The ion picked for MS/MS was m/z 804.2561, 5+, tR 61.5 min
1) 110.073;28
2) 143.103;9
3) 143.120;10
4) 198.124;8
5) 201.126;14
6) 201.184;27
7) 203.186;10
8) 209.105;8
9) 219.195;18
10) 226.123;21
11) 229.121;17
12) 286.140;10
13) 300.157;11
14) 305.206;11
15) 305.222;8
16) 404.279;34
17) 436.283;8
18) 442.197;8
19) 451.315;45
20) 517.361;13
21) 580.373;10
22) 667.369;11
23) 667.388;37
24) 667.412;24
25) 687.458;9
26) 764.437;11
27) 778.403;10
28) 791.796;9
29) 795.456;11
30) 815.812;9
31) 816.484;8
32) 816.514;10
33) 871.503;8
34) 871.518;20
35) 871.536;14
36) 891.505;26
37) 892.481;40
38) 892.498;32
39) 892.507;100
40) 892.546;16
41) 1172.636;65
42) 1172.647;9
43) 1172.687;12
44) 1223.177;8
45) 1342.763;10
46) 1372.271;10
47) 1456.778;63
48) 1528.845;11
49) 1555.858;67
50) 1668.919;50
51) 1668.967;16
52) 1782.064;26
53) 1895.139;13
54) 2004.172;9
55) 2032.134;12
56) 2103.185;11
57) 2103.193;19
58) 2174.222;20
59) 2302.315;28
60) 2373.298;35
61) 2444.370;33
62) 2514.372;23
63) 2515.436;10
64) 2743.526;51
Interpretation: (itraq8)-VVRPDWN(deam)GLNVLLLHAAQAAALDLGLVPQSEK(itraq8) - high
Mods: an iTRAQ 8-plex tag on the N-terminus, deamidation on N7 and an iTRAQ 8-plex tag on K32
Calculated mass: 4016.2672 Da
Explained intensity: 62%
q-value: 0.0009
Observed mass: 4016.244 Da
Peak assignments: 110.07 imm(H), 209.11 internal HA, 286.14 internal N(deam)GL, 300.16 internal ALD, 404.28 b1, 442.20 internal PQSE, 451.32 y1, 667.39 y3, 791.80 b19^3, 795.46 y4, 871.54 b5, 891.51 b13^2, 892.51 y5, 1172.64 b7, 1342.76 b9, 1372.27 b23^2, 1456.78 b10, 1555.86 b11, 1668.92 b12, 1895.14 b14, 2004.17 a15, 2032.13 b15, 2103.19 b16, 2174.22 b17, 2302.32 b18, 2373.30 b19, 2444.37 b20, 2515.44 b21, 2743.53 b23

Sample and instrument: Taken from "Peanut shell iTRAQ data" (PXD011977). Sample organism: Arachis hypogaea. The sample: run type: fraction series; material: shell; extract: high-pH reversed-phase peptide fraction; itraq channels: mixed treatment conditions. Digested with trypsin. The peptides were measured on TripleTOF 5600.